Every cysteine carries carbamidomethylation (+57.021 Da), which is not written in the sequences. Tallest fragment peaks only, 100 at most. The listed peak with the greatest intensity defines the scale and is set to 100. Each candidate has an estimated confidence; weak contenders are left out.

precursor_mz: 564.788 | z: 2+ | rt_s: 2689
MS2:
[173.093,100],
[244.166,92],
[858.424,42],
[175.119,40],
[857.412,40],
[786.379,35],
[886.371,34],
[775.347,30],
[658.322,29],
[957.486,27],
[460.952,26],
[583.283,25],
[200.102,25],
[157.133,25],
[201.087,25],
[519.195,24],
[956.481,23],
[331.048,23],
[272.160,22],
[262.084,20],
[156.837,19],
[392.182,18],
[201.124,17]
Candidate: TAVAQAYYNK
Estimated probability: 90%
Modified residues: none
Formula: C51H77N13O16
Bonds covered: 4 of 9
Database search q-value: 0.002
From protein: Tryptophan synthase beta chain 2 (trpB2, O67409)
Position in protein: 113-122
Observed mass: 1127.561 Da
Specificity: one end was not made by the enzyme
Assigned peaks: b2+ 173.093, internal AQ 200.102, a3+ 244.166, b3+ 272.160, y5+ 658.322, y6+ 786.379, y7+ 857.412, y8+ 956.481, y8+ iso1 957.486

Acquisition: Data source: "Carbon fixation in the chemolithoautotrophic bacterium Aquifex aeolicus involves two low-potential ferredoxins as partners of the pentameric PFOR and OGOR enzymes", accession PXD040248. Sample from Aquifex aeolicus. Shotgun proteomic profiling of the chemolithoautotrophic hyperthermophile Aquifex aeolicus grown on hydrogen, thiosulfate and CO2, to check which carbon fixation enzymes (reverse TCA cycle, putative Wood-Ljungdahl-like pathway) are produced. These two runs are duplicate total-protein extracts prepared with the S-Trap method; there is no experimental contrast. Recorded for this sample: strain: VF5; material: cells; medium: SME mineral medium with thiosulfate under H2/CO2; time: late exponential phase; extract: total protein extract (5% SDS), S-Trap digestion. The enzyme used for digestion was trypsin. Fragmentation: HCD; instrument: Q Exactive.